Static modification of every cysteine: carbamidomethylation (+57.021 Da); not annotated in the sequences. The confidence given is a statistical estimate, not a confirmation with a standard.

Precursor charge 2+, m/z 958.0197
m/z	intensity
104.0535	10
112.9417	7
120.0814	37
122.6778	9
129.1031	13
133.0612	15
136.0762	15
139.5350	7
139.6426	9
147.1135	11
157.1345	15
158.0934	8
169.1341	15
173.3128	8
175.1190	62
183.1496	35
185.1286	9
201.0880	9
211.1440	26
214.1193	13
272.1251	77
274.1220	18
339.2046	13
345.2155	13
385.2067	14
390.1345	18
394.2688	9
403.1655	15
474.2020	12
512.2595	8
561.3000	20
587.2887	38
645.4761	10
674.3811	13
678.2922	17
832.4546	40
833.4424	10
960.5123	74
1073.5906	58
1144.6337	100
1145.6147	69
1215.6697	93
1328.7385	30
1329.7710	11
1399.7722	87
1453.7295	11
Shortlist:
  EAAMIALAALQSALGESLR, 0.98
Modified residues: none
Mass error: +0.2 ppm
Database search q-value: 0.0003
Protein: Proteasome subunit alpha type-1 (Q9GU37)
Protein's organism: Trypanosoma brucei
Fragment annotation: 104.0535 = immonium M, 157.1345 = int IA-CO, 158.0934 = y1-NH3, 175.1190 = y1, 185.1286 = int IA, 201.0880 = b2, 272.1251 = b3, 274.1220 = int AAM, 403.1655 = b4, 561.3000 = y5, 587.2887 = b6, 674.3811 = y6, 832.4546 = y8, 960.5123 = y9, 1073.5906 = y10, 1144.6337 = y11, 1215.6697 = y12

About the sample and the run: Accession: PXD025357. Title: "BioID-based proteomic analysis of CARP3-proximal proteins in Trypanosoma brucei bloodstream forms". The sample originates from Trypanosoma brucei. The study asks which proteins lie close to the flagellar tip protein CARP3, which is needed for social motility and tsetse fly salivary gland colonization in Trypanosoma brucei. Recorded for this sample: material: cells; time: bloodstream form. The proteins underwent trypsin digestion. Measured on Q Exactive. The software merged each recognised isotope cluster into one peak at charge 1.